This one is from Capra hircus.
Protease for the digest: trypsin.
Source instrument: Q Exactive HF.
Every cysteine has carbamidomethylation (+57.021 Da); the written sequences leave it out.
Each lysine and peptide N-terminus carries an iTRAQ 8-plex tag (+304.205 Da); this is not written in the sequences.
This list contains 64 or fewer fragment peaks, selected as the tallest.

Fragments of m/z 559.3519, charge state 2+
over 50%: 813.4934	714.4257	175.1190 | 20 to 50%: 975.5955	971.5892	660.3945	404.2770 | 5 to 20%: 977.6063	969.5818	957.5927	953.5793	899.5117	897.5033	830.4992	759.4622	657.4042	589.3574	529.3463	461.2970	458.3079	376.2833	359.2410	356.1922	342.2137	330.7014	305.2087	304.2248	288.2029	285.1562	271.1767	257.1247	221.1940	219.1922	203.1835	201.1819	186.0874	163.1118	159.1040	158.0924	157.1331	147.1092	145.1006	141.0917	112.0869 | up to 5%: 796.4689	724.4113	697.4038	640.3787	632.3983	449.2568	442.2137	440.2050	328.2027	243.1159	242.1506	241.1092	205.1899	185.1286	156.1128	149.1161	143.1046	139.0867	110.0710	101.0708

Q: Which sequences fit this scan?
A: VGQAVALR, confident

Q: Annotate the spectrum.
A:
- y1, 175.1190
- y2, 288.2029
- y3, 359.2410
- y4, 458.3079
- y5, 529.3463
- y6, 657.4042
- y7, 714.4257
- b1, 404.2770
- b2, 461.2970
- b3, 589.3574
- b4, 660.3945
- b5, 759.4622
- b6, 830.4992
- y1-NH3, 158.0924
- y2-NH3, 271.1767
- y3-NH3, 342.2137
- y6-NH3, 640.3787
- y7-NH3, 697.4038
- b6-NH3, 813.4934
- a1, 376.2833
- a4, 632.3983
- int. AL-CO, 157.1331
- int. AL, 185.1286
- int. GQ, 186.0874
- int. AVA, 242.1506
- int. GQA, 257.1247
- int. GQAV, 356.1922
- imm(Q), 101.0708
- imm(R-NH3), 112.0869

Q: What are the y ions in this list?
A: y1, y2, y3, y4, y5, y6 and y7.

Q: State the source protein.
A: C-terminal-binding protein 1 (CTBP1, A0A452G268), residues 189 to 196.